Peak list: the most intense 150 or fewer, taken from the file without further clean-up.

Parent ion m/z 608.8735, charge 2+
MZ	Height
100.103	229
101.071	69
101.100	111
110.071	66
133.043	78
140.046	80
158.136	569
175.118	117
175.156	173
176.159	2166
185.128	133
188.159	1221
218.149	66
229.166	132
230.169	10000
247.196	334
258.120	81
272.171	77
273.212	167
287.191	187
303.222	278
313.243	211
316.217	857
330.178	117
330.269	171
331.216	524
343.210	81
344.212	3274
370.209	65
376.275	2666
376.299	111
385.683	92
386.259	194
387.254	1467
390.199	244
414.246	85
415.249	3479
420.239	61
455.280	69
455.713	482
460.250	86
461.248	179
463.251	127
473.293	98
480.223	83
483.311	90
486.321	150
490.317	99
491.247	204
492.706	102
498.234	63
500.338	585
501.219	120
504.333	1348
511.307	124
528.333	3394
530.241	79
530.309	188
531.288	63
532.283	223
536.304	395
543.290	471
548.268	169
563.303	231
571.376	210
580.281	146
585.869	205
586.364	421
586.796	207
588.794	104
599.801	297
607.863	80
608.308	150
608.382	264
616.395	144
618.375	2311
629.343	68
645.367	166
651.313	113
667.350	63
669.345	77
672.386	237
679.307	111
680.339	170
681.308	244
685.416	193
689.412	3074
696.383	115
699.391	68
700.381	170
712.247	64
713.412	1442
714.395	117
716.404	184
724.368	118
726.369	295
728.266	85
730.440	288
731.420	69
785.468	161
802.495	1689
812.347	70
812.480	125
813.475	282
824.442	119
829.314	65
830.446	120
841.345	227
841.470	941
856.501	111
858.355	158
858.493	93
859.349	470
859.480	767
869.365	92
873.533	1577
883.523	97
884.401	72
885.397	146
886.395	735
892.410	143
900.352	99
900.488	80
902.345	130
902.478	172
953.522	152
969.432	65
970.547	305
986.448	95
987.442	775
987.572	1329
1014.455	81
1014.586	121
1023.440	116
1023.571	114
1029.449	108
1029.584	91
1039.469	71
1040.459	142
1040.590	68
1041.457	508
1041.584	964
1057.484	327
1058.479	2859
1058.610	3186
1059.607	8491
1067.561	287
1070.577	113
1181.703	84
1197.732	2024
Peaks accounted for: 230.169 whole tag, 415.249 b2+, 528.333 b3+, 344.212 b1+, 689.412 y4+, 376.275 y1+, 618.375 y3+, 802.495 y5+, 873.533 y6+, 387.254 a2+, 713.412 b5+, 504.333 y2+, 841.470 b6+, 316.217 a1+, 500.338 a3+, 813.475 a6+, 672.386 y4-NH3+, 685.416 a5+, 785.468 y5-NH3+, 486.321 y2-H2O+, 511.307 b3-NH3+, 824.442 b6-NH3+, 696.383 b5-NH3+, 856.501 y6-NH3+, 101.071 Imm-Q, 370.209 internal ALAN
Rank 1: [+229.1629]-NALANQK[+229.1629] [99%]
PTMs: a TMT 6/10/11-plex tag on the N-terminus and a TMT 6/10/11-plex tag on K7
Precursor error: -1.4 ppm
Share of listed intensity explained: 48%
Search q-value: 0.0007
Protein: Dynein heavy chain, cytoplasmic (NEMVEDRAFT_v1g241316, A7RXA1)
Organism: Nematostella vectensis

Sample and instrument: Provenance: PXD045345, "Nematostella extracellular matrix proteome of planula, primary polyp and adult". The specimen is from Nematostella vectensis. Sample conditions: material: decellularized mesoglea (extracellular matrix). Proteins were cut into peptides with trypsin. MS instrument: Q Exactive.